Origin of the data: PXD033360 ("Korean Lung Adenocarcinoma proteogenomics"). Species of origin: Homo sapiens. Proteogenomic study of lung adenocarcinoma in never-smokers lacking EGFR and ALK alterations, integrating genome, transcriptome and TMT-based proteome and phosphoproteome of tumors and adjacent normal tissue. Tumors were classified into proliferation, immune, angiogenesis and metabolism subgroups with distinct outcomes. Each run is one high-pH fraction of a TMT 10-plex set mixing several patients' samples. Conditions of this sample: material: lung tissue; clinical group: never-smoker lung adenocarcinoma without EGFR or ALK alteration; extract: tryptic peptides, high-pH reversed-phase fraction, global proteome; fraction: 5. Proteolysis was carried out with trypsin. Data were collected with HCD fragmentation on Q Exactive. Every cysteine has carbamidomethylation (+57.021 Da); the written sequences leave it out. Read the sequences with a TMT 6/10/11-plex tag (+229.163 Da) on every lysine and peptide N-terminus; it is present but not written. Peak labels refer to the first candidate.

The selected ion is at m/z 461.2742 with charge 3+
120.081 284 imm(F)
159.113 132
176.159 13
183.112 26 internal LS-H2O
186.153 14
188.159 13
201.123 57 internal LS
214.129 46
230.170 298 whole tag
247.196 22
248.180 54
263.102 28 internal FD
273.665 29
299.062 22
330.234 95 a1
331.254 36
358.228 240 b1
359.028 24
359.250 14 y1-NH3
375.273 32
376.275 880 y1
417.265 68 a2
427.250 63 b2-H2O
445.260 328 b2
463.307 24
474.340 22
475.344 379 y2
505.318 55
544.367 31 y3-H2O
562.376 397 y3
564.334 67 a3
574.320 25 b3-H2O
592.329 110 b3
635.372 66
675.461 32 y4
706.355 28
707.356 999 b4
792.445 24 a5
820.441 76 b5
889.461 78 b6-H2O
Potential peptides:
  QSFDLSVK: 99%
Mods: only the fixed ones | Chemical formula: C57[13C]8H106N12[15N]2O18 | Cleavages seen: 7 of 7 | Protein: Apolipoprotein B-100 (APOB, P04114) | Residues whose order the peaks leave open: none